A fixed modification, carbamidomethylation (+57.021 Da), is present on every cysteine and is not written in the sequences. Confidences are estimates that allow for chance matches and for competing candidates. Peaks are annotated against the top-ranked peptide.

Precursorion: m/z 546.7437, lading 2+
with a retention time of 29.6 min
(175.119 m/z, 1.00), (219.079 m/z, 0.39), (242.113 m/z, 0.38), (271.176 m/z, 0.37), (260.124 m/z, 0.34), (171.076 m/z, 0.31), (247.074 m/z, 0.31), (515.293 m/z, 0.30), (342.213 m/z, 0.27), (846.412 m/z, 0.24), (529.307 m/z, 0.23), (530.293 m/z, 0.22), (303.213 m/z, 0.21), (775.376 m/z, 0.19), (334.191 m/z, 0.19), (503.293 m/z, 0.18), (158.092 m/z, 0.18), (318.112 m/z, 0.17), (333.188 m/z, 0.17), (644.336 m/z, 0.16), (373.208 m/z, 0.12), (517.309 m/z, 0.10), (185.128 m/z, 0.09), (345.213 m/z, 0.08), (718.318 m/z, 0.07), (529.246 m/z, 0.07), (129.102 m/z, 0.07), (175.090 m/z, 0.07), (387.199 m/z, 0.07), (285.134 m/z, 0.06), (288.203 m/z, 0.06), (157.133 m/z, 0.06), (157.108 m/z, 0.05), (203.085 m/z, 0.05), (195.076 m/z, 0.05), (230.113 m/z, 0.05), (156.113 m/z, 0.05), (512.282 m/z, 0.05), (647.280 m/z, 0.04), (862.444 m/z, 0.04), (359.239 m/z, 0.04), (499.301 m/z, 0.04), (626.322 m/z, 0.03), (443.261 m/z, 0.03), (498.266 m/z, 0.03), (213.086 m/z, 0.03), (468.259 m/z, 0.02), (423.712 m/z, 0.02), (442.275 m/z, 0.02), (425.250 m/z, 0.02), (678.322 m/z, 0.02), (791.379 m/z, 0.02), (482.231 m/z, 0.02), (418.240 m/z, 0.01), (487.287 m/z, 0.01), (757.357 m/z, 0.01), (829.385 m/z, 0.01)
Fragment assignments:
- y1-H2O, 129.102
- a2, 219.079
- b2, 247.074
- y2, 303.213
- b3, 318.112
- y3, 418.240
- y7^2, 423.712
- y4-NH3, 498.266
- y4, 515.293
- y5-H2O, 626.322
- y5, 644.336
- y6, 775.376
- y7-NH3, 829.385
- y7, 846.412
Suggested sequence: DMAMEPDRK 0.99
Explained intensity: 29%; Bond coverage: 6 of 8; Neutral mass: 1091.473 Da; Specificity: one end was not made by the enzyme; Order taken from the database: D1-M2, R8-K9

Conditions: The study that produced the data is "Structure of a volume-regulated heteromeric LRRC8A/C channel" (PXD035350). Species listed for the study: Homo sapiens and Mus musculus. The protease used was trypsin. MS instrument: Orbitrap Exploris 480.